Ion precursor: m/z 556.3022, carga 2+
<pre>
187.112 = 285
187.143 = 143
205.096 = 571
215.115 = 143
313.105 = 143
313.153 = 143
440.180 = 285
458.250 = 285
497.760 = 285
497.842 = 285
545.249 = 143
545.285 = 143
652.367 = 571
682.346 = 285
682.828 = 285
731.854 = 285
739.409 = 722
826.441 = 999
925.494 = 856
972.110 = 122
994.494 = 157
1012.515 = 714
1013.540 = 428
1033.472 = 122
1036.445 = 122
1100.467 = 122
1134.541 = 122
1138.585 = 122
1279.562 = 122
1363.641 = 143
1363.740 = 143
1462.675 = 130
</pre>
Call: VSVSSSFATVK
Posterior probability: 99%
Other possibilities: nothing close
Chemical formula: C49H82N12O17 | Precursor error: -2.0 ppm | Backbone bonds with an ion: 5 of 10 | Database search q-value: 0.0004 | Observed mass: 1110.590 Da | Order taken from the database: S6-K11
Fragment matches: y8 at 826.441, y9 at 925.494, y7 at 739.409, y10 at 1012.515, y6 at 652.367, y10-H2O 2+ at 497.760

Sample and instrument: Digestion protease: trypsin. The experiment used TripleTOF 6600+ as its mass spectrometer.